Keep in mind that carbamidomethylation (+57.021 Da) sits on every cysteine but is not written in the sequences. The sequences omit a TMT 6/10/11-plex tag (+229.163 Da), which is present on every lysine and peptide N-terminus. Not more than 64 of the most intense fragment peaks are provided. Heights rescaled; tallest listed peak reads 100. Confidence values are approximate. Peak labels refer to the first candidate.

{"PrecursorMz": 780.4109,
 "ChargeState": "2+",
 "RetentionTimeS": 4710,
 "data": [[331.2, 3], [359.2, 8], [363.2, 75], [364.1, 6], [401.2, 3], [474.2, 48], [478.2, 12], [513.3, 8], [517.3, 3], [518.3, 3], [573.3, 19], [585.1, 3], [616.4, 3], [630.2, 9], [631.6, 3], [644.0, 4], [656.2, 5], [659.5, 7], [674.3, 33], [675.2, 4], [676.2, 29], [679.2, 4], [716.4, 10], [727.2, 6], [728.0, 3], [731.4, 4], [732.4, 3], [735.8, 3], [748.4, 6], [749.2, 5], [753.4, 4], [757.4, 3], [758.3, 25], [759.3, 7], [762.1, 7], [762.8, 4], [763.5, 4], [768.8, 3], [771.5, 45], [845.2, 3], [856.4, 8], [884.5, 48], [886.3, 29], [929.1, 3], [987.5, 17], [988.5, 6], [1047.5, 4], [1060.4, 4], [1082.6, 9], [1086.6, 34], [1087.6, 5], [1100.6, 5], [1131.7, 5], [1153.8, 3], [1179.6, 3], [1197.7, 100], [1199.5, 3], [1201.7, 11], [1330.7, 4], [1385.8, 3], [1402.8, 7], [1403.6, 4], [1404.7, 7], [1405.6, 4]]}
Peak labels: 363.2 y3 | 478.2 y4 | 676.2 y6 | 886.3 y8 | 987.5 y9 | 1086.6 y10 | 1201.7 y11 | 359.2 b1 | 474.2 b2 | 573.3 b3 | 674.3 b4 | 884.5 b6 | 1082.6 b8 | 1197.7 b9 | 1385.8 b11 | 753.4 b5-18 | 1179.6 b9-18 | 331.2 a1 | 856.4 a6 | 364.1 y3 M+1 | 675.2 b4 M+1 | 988.5 y9 M+1 | 1087.6 y10 M+1
Rank 1: EDVTPIPTDSTR
Conf.: confident, 99%
Lower-ranked matches: none
Mods: only the fixed ones
Elemental formula: C63[13C]4H111N16[15N]O25
Calculated monoisotopic mass: 1558.8042 Da
Mass error: +2.0 ppm
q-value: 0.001
Source protein: Small subunit ribosomal protein S14e (PAPYR_1246, A0ABQ9YMN4)
Residues: 139-150
Species: Paratrimastix pyriformis
Neutral mass: 1558.807 Da
Residues the ladder does not order: P5-I6, P7-T8, S10-T11

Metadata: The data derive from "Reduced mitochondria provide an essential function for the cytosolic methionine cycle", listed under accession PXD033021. Organism: Paratrimastix pyriformis. Sample conditions: material: cells; tmt channels: differential centrifugation subcellular fractions (LOPIT). Enzymatic digestion was performed using trypsin. Measured on Orbitrap Fusion (CID). MS2 resolution: low (0.5 m/z tolerance).